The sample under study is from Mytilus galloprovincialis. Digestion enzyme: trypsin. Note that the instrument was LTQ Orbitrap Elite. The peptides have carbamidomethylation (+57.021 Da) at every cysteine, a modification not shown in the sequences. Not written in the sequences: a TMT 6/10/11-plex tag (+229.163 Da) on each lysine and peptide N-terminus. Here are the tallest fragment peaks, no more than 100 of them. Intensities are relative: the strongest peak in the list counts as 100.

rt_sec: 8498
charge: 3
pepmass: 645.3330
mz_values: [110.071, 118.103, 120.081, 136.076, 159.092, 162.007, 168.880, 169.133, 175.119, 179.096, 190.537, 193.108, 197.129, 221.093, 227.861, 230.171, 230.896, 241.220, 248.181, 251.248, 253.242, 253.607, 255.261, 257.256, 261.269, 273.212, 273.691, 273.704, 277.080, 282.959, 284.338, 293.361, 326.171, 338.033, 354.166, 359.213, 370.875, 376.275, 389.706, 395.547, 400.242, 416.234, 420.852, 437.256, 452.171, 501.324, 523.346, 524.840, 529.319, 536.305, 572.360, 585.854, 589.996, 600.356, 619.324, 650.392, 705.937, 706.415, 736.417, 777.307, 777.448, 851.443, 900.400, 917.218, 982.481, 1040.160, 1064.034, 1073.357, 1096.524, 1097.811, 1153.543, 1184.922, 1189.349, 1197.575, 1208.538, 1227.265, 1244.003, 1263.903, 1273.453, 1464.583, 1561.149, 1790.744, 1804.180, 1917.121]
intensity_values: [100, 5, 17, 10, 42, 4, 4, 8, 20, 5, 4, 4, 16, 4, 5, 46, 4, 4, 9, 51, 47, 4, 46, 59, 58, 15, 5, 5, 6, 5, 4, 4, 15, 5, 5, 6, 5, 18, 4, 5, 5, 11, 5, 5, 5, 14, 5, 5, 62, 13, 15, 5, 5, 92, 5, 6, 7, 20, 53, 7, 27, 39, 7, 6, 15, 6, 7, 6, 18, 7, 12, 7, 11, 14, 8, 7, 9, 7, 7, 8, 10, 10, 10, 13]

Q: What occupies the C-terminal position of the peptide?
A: R = arginine.

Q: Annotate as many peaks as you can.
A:
175.119,y1
736.417,y6
851.443,y7
982.481,y8
1096.524,y9
1197.575,y10
359.213,b1
416.234,b2
529.319,b3
600.356,b4
501.324,a3
572.360,a4
110.071,H immonium
120.081,F immonium
230.171,whole tag

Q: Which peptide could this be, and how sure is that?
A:
1) EGLAHTNMDGMFLIR | confident, 99%

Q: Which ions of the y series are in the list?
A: y1, y6, y7, y8, y9 and y10.

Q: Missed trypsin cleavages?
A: None.

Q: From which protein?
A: Tyrosine-protein kinase shark (MGAL_10B045549, A0A8B6FTS3), residues 67 to 81.